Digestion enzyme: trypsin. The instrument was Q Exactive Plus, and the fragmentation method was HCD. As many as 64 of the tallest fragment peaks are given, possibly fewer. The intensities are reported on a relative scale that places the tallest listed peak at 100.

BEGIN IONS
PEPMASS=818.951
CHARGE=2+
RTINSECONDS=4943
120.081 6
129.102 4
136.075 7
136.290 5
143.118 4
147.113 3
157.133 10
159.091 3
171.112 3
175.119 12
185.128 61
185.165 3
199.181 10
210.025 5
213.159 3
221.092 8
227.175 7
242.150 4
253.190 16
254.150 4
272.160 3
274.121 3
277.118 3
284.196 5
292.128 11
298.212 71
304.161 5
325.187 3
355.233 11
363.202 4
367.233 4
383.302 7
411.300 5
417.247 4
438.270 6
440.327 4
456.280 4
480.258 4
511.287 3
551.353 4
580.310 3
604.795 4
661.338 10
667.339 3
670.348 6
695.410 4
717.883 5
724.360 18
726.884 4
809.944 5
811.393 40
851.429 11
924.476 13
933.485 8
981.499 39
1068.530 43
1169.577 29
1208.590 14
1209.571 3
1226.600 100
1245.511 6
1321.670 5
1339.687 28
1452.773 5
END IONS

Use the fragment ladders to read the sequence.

The precursor has m/z 818.951 and charge 2+, which gives a neutral mass of 1635.887 Da.

y series, read from the C-terminus, starting from water plus a proton (19.018):
y1 175.119: +156.101 = R
y2 304.161: +129.042 = E
y3 417.247: +113.086 = L/I
y4 580.310: +163.063 = Y
y5 667.339: +87.029 = S
y6 724.360: +57.021 = G
y7 811.393: +87.033 = S
y8 924.476: +113.083 = L/I
y9 981.499: +57.023 = G
y10 1068.530: +87.031 = S
y11 1169.577: +101.047 = T
y12 1226.600: +57.023 = G
y13 1339.687: +113.087 = L/I
y14 1452.773: +113.086 = L/I
Difference between MH+ and the last y ion: 184.12 = a gap that may be A + L/I (this step gives no order)

We read the b series from the N-terminus, starting from a proton (1.007):
b2 185.128: +184.121 = a gap that may be A + L/I (this step gives no order)
b3 298.212: +113.084 = L/I
b4 411.300: +113.088 = L/I

From these steps alone: <gap 184.121>LLGTSGLSGSYLER. Any L could be I.

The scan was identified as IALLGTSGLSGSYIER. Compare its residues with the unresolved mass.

IA weighs 184.121, for the gap of 184.121.
Whole peptide: calculated 1635.883 Da, measured 1635.887.

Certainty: confident
Ion assignments: Y immonium = 136.075, internal LG-CO = 143.118, a2 = 157.133, internal LG = 171.112, y1 = 175.119, b2 = 185.128, internal LL-CO = 199.181, internal LL = 227.175, internal LGT-H2O = 254.150, internal LGT = 272.160, internal LLG = 284.196, b3 = 298.212, y2 = 304.161, internal ALLG = 355.233, a4 = 383.302, b4 = 411.300, y3 = 417.247, b6-H2O = 551.353, y4 = 580.310, y12-H2O 2+ = 604.795, y13-H2O 2+ = 661.338, y5 = 667.339, y13 2+ = 670.348, b8-H2O = 695.410, y14-H2O 2+ = 717.883, y6 = 724.360, y14 2+ = 726.884, precursor-H2O 2+ = 809.944, y7 = 811.393, y8 = 924.476, y9 = 981.499, y10 = 1068.530, y11 = 1169.577, y12-H2O = 1208.590, y12-NH3 = 1209.571, y12 = 1226.600, y13-H2O = 1321.670, y13 = 1339.687, y14 = 1452.773